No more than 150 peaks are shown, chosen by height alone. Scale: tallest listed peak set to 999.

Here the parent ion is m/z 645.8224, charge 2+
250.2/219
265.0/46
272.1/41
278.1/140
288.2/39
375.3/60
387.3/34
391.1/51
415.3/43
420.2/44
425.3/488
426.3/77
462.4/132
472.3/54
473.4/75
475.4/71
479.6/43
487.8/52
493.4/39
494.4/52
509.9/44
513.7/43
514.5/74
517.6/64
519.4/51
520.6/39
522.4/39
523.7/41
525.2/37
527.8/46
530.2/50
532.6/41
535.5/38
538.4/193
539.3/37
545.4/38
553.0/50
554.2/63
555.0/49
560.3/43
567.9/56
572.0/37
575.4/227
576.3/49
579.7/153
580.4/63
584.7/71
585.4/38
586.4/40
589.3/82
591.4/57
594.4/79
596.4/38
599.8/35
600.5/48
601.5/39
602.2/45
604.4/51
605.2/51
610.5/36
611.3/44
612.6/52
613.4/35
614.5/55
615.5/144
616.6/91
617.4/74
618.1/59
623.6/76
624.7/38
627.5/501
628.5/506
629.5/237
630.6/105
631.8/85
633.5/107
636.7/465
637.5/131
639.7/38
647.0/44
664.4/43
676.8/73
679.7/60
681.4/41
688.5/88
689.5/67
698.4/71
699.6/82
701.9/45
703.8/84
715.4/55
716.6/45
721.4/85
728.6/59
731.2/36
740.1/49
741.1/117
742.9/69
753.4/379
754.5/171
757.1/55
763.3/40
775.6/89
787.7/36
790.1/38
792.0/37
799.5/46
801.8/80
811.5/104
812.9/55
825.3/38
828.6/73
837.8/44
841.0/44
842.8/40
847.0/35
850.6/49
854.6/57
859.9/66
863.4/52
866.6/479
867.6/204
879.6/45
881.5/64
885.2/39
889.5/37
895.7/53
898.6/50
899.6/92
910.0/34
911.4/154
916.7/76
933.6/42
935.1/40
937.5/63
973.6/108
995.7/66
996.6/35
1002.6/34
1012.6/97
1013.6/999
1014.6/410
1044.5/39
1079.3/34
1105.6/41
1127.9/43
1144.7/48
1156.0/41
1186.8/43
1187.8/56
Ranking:
* NYFINTYIDK, 98%
Theoretical neutral mass: 1289.6292 Da; Intensity explained: 33%; Order not fixed by the main ion series: N1-Y2, N5-Y7, I8-K10
Peak assignments:
1013.6: y8
425.3: b3
866.6: y7
636.7: prec-H2O(2+)
1014.6: y8 13C
753.4: y6
250.2: a2
867.6: y7 13C
538.4: y4 or b4
754.5: y6 13C
278.1: b2
1012.6: b8-NH3
426.3: b3 13C
375.3: y3

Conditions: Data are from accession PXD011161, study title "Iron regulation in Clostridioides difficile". The sample under study is from Clostridioides difficile 050-P50-2011. Sample conditions: material: cells (cytoplasmic proteome); genotype: wild type; treatment: high iron; dose: 15 µM iron; time: exponential growth phase; medium: Clostridium difficile minimal medium (CDMM). Proteolysis: trypsin. The instrument was LTQ Orbitrap Elite, and the fragmentation method was CID. Fragment m/z values are accurate only to about 0.5.